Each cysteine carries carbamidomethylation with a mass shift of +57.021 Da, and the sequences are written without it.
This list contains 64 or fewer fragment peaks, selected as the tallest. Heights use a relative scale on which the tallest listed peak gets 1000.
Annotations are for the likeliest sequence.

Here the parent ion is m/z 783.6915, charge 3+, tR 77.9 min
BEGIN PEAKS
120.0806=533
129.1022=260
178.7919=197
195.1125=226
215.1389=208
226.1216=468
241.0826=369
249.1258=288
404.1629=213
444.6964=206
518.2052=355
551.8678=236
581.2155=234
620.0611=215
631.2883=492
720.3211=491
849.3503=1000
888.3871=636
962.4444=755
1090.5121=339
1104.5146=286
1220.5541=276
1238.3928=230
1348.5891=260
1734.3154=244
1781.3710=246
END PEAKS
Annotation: y6 = 720.3211 | y7 = 849.3503 | y8 = 962.4444 | y9 = 1090.5121 | y11 = 1348.5891 | b3 = 404.1629 | b4 = 518.2052 | b5 = 631.2883 | b7 = 888.3871
Peptide call: M(ox)QQNIQELEEQLEEEESAR (confident)
Modifications: oxidation on M1 | Formula: C94H153N27O41S | Mass error: +3.8 ppm | Share of listed intensity explained: 49% | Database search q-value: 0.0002 | Protein: Myosin-9 (MYH9, P35579)

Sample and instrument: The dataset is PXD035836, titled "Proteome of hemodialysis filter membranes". Derived from Homo sapiens. Sample details: material: hemodialysis membrane eluate; clinical group: end stage renal disease; treatment: hemodialysis; extract: chaotropic buffer elution; time: day 9; method: Orbitrap Exploris 480 with FAIMS. Protein digestion was performed with trypsin. Fragmentation: HCD.